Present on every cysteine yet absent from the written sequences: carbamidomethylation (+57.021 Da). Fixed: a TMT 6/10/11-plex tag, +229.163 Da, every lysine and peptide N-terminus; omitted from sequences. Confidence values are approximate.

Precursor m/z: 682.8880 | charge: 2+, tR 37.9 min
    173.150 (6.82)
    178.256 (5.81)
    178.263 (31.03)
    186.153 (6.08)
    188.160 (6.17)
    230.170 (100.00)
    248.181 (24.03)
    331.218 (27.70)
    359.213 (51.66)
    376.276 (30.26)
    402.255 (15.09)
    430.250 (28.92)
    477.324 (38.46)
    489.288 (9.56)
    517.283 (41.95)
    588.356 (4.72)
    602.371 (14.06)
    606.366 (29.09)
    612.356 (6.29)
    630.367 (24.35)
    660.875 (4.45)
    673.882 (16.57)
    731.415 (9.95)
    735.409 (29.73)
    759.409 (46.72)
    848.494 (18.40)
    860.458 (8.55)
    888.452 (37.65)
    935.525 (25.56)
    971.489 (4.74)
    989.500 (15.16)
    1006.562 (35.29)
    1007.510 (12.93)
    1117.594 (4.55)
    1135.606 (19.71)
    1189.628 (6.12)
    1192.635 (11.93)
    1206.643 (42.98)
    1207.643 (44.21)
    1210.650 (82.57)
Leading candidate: EASLEETK [0.99]
Chemical formula: C53[13C]8H103N11[15N]2O21
Theoretical neutral mass: 1363.7601 Da
Matched intensity: 68%
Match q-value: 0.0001
Observed mass: 1363.761 Da
Annotation:
    173.150 (6.82) = unknown
    178.256 (5.81) = unknown
    178.263 (31.03) = unknown
    186.153 (6.08) = unknown
    188.160 (6.17) = unknown
    230.170 (100.00) = intact tag
    248.181 (24.03) = unknown
    331.218 (27.70) = a1
    359.213 (51.66) = b1
    376.276 (30.26) = y1
    402.255 (15.09) = a2
    430.250 (28.92) = b2
    477.324 (38.46) = y2
    489.288 (9.56) = a3
    517.283 (41.95) = b3
    588.356 (4.72) = y3-H2O
    602.371 (14.06) = a4
    606.366 (29.09) = y3
    612.356 (6.29) = b4-H2O
    630.367 (24.35) = b4
    660.875 (4.45) = unknown
    673.882 (16.57) = parent-H2O++
    731.415 (9.95) = a5
    735.409 (29.73) = y4
    759.409 (46.72) = b5
    848.494 (18.40) = y5
    860.458 (8.55) = a6
    888.452 (37.65) = b6
    935.525 (25.56) = y6
    971.489 (4.74) = b7-H2O
    989.500 (15.16) = b7
    1006.562 (35.29) = y7
    1007.510 (12.93) = unknown
    1117.594 (4.55) = unknown
    1135.606 (19.71) = unknown
    1189.628 (6.12) = unknown
    1192.635 (11.93) = unknown
    1206.643 (42.98) = unknown
    1207.643 (44.21) = unknown
    1210.650 (82.57) = unknown

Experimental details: Species: Cricetulus griseus. Sample details: tmt channels: CHO-K1-IgG cells, CHL-YN-IgG cells, lung tissue (triplicates); fraction: 24. Enzyme: trypsin. Fragment spectra were generated by HCD and measured on Orbitrap Fusion Lumos.